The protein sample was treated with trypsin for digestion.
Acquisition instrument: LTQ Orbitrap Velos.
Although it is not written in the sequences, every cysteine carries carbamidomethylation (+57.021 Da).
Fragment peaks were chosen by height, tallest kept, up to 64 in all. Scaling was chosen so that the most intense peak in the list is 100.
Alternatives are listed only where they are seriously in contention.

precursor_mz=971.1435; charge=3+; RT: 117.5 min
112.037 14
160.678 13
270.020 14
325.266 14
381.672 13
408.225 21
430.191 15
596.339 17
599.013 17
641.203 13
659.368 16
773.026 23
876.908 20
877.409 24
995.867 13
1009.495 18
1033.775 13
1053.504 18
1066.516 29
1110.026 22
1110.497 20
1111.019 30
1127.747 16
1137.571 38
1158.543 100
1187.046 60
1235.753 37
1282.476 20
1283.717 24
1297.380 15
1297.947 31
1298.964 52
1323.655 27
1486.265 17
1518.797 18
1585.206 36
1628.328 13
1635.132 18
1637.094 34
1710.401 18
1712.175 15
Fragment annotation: y26²⁺ 1158.543, y27²⁺ 1187.046, y13 1137.571, y12 1066.516, y25²⁺ 1110.026, b5-H2O 408.225, y24²⁺ 1053.504, y11 1009.495, b7 596.339, internal DKGE 430.191
Potential peptides: {"GLTGPIGPP[Oxidation]GP[Oxidation]AGAP[Oxidation]GDKGEAGPSGPP[Oxidation]GPTGAR": "30%", "something unlisted": "70%"}
Measured neutral mass: 2910.409 Da